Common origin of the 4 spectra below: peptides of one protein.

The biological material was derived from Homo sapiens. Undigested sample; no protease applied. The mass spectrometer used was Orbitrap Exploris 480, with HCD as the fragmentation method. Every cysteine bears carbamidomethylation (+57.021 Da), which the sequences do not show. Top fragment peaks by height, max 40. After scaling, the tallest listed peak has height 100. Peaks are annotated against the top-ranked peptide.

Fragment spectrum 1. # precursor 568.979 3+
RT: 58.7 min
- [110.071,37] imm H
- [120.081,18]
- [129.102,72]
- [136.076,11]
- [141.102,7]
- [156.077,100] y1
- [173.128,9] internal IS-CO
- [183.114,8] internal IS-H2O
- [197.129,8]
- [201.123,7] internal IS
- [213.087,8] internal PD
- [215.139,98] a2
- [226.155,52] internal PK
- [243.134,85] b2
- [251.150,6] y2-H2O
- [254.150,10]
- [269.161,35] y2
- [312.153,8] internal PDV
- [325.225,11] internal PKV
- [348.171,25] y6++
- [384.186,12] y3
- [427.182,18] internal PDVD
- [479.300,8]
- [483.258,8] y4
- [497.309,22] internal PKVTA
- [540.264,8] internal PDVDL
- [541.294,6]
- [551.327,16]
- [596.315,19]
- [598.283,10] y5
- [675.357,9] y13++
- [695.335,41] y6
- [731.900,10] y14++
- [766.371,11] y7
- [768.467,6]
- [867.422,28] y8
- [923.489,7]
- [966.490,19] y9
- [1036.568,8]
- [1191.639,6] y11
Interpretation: LEISAPKVTAPDVDLH
Probability correct: 0.99
Other possibilities: nothing close

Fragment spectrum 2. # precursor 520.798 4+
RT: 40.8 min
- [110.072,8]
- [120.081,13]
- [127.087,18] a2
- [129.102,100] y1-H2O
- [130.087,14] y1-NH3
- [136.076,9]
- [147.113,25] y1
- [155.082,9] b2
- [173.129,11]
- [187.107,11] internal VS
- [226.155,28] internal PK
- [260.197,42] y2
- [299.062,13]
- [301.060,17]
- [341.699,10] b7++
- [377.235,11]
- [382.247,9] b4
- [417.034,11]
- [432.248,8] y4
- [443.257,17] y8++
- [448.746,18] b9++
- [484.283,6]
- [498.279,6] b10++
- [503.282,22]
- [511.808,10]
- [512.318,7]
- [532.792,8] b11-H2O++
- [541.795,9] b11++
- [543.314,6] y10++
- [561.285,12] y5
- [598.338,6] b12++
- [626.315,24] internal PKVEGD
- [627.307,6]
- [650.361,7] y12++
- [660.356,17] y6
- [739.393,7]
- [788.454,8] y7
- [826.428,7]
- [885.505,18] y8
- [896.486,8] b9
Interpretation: GPKVKGDVDVSLPKVEGDLK
Probability correct: 0.99
Other possibilities: nothing close

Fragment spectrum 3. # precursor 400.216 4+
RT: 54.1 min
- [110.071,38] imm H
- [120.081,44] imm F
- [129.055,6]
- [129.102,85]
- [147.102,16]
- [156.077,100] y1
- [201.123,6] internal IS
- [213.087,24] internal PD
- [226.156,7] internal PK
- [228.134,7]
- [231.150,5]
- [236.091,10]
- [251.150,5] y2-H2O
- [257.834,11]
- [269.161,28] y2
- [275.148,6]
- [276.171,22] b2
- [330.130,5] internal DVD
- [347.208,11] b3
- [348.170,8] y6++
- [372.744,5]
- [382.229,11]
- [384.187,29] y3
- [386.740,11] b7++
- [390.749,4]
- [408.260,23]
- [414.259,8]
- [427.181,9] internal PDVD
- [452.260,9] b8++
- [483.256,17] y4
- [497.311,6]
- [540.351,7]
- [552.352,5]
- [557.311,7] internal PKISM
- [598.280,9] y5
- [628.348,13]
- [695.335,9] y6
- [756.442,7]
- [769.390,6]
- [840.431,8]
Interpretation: FKAPKISMPDVDLH
Probability correct: 0.99
Other possibilities: nothing close

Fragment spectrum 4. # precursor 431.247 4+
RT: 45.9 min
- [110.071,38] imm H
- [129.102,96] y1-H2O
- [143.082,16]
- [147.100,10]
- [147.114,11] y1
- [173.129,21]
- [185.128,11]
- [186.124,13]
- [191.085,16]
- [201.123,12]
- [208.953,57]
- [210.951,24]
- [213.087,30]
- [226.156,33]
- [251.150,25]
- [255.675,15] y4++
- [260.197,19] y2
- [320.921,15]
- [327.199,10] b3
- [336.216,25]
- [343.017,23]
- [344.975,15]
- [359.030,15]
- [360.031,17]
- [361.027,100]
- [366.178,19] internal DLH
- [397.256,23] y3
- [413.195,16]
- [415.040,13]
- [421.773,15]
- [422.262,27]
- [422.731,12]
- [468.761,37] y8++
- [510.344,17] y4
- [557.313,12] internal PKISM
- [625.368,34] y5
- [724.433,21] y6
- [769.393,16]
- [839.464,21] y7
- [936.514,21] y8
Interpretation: KTPKISMPDVDLHLK
Probability correct: 0.99
Other possibilities: nothing close

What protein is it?
Neuroblast differentiation-associated protein AHNAK (AHNAK, Q09666).